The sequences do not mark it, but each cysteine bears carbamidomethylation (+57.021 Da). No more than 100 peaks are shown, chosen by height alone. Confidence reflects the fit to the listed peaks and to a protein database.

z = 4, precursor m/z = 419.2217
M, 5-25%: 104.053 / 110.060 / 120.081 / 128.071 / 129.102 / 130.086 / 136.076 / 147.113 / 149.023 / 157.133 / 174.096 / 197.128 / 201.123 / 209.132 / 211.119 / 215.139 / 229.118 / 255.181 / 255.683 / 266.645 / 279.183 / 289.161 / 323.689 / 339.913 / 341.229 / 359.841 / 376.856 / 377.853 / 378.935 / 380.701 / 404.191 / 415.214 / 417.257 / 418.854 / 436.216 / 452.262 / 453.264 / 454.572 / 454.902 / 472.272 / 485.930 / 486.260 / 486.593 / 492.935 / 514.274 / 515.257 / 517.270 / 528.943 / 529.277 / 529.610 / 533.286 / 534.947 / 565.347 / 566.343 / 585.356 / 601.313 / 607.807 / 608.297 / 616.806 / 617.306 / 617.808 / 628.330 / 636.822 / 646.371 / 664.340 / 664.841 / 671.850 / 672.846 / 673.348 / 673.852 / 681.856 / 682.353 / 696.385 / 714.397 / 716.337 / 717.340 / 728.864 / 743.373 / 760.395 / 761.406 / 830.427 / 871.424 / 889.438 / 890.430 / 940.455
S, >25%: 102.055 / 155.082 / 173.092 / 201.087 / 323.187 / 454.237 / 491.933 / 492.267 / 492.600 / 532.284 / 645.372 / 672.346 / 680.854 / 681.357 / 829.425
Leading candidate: AEIARLMEDLDRNK
Posterior probability: 0.99
Alternative assignments: none
Mods: none
Monoisotopic mass: 1672.8567 Da
Error: +0.6 ppm
Matched intensity: 63%
Protein: Protein S100-A6 (S100A6, P06703)
Location: 51-64
Precursor neutral mass: 1672.858 Da
Peak identities: [(102.055, "immonium E"), (104.053, "immonium M"), (129.102, "y1-H2O"), (130.086, "y1-NH3"), (147.113, "y1"), (173.092, "a2"), (174.096, "a2 isotope"), (201.087, "b2"), (201.123, "internal DL-CO"), (209.132, "y3 2+"), (229.118, "internal DL"), (266.645, "y4 2+"), (323.187, "y5 2+"), (323.689, "y5 2+ isotope"), (341.229, "internal IAR"), (380.701, "y6 2+"), (417.257, "y3"), (436.216, "y7-H2O 2+"), (454.237, "y11 3+"), (454.572, "y11 3+ isotope"), (454.902, "y11 3+ 2nd isotope"), (472.272, "internal ARLM"), (491.933, "y12 3+"), (492.267, "y12 3+ isotope"), (492.600, "y12 3+ 2nd isotope"), (492.935, "y12 3+ 3rd isotope"), (514.274, "y4-H2O"), (515.257, "b9 2+"), (532.284, "y4"), (533.286, "y4 isotope"), (534.947, "y13 3+"), (636.822, "y10-NH3 2+"), (645.372, "y5"), (646.371, "y5 isotope"), (671.850, "y11-H2O 2+"), (672.346, "y11-NH3 2+"), (672.846, "y11-NH3 2+ isotope"), (673.348, "y11-NH3 2+ 2nd isotope"), (673.852, "y11-NH3 2+ 3rd isotope"), (680.854, "y11 2+"), (681.357, "y11 2+ isotope"), (681.856, "y11 2+ 2nd isotope"), (682.353, "y11 2+ 3rd isotope"), (743.373, "y6-NH3"), (760.395, "y6"), (871.424, "y7-H2O"), (889.438, "y7")]

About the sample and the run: The biological material was derived from Homo sapiens. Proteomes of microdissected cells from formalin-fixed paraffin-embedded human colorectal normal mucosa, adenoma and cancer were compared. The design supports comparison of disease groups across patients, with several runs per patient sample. Experimental condition: material: colorectal tissue, microdissected cells (FFPE); clinical group: adenoma. Fragmentation technique: HCD.